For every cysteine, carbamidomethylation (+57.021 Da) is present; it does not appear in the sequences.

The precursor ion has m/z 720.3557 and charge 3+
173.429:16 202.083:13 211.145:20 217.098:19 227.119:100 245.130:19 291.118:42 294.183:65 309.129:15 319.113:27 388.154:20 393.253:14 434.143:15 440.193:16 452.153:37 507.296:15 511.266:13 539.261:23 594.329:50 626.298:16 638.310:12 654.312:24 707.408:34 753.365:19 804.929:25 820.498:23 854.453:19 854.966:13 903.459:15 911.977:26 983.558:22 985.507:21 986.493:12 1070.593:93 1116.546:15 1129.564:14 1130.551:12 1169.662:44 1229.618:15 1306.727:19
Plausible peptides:
1) [Acetyl]-M[Oxidation]FDVSNTHVSYLISNVFK	0.90
Elemental formula: C98H147N23O30S; Bond coverage: 14 of 17; Order taken from the database: S5-T7, F17-K18
Explained peaks:
202.08	internal SN
294.18	y2
309.13	a2
319.11	b2-H2O
388.15	b3-CH4SO
393.25	y3
434.14	b3-H2O
440.19	internal SNTH
452.15	b3
507.30	y4
594.33	y5
707.41	y6
804.93	y14(2+)
820.50	y7
854.45	y15(2+)
903.46	y16-NH3(2+)
911.98	y16(2+)
983.56	y8
985.51	y17(2+)
1070.59	y9
1169.66	y10
1306.73	y11

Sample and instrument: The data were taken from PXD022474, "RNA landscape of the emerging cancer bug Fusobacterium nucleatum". The analysed material came from Fusobacterium nucleatum subsp. nucleatum ATCC 23726. The sample: strain: ATCC 23726. The protease here was trypsin. The peptide ions were fragmented by HCD; the mass spectrometer was Orbitrap Fusion.